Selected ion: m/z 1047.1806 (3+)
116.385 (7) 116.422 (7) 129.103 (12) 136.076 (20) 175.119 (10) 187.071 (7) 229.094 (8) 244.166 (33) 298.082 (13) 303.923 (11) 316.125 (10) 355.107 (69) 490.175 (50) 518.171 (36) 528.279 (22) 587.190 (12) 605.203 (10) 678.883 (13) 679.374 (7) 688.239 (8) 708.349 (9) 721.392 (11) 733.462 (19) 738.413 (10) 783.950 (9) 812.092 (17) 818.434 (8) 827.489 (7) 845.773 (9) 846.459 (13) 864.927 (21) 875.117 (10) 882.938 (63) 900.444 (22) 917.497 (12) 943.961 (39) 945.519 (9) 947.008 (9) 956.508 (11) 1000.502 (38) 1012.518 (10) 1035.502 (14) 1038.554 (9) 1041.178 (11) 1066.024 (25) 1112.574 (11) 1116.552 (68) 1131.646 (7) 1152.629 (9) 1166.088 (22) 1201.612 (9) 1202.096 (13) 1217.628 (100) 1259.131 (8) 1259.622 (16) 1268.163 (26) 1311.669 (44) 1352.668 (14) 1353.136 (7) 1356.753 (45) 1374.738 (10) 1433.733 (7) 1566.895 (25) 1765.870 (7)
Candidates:
- C[+39.9949]GPGYSTPLEAMKGPREEIVYLPC[+57.0215]IYR (confidence 0.35)
- other (confidence 0.65)
Labelled peaks: imm Y = 136.076, y1 = 175.119, b3 = 298.082, b4 = 355.107, a5 = 490.175, b5 = 518.171, internal REEI = 528.279, b6-H2O = 587.190, b6 = 605.203, b7-H2O = 688.239, y5 = 708.349, y15(2+) = 947.008, y16(2+) = 1012.518, prec-H2O(3+) = 1041.178, y18(2+) = 1112.574, y20(2+) = 1217.628, y21(2+) = 1268.163, y22(2+) = 1311.669

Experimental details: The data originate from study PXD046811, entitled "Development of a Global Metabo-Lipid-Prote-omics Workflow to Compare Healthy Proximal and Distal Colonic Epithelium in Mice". The sample was taken from Mus musculus. Sample conditions: genotype: wild type; health: healthy. Digested with trypsin. Acquired on Q Exactive HF-X with HCD.